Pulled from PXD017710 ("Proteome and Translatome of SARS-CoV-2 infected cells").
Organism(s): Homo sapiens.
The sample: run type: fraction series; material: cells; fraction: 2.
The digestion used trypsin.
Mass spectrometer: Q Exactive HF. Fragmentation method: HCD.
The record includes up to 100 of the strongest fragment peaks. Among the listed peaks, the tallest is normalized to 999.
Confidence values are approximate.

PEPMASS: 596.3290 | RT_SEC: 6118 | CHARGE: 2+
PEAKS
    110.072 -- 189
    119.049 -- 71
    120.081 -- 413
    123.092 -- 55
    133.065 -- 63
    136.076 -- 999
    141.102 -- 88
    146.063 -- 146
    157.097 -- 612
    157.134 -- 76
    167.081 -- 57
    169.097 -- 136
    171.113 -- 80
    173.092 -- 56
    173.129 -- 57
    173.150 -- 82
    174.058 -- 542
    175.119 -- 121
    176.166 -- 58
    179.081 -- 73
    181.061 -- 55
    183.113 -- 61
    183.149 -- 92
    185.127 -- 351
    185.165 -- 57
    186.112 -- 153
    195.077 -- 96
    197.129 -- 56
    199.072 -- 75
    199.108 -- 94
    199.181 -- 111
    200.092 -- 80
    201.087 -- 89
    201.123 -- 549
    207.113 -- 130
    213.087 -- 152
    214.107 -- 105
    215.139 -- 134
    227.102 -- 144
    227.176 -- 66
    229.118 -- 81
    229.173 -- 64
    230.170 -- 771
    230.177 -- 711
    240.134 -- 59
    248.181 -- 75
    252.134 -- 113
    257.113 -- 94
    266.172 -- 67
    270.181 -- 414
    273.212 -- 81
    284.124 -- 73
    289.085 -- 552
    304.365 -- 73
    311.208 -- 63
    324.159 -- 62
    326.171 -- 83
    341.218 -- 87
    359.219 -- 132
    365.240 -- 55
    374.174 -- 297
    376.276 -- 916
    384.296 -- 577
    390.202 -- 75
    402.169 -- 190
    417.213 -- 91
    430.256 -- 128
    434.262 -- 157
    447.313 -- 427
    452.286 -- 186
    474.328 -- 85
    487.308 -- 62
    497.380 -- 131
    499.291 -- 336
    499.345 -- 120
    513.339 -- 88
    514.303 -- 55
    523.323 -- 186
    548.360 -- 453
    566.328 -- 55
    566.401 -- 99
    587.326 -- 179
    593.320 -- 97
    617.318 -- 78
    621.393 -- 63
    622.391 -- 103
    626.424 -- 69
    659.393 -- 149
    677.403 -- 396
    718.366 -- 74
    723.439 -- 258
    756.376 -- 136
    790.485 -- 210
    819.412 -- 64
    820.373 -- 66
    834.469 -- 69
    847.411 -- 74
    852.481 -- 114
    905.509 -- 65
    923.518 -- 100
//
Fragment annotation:
376.276 y1 +K[TMT6plex]
447.313 y2 +A
548.360 y3 +T
677.403 y4 +E
790.485 y5 +I
452.286 y6(2+) +I
174.058 b1 +[Acetyl]-M
289.085 b2 +D
402.169 b3 +I
659.393 y4-H2O
146.063 a1
374.174 a3
587.326 prec-H2O(2+)
230.170 intact tag
Interpretation: [Acetyl]-MDIIETAK[TMT6plex]
Reliability: very strong
Theoretical neutral mass: 1190.6420 Da; Bond coverage: 7 of 7; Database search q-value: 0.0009; Source protein: Phosphatidylcholine:ceramide cholinephosphotransferase 2 (SGMS2, Q8NHU3); Order not shown by the fragments: none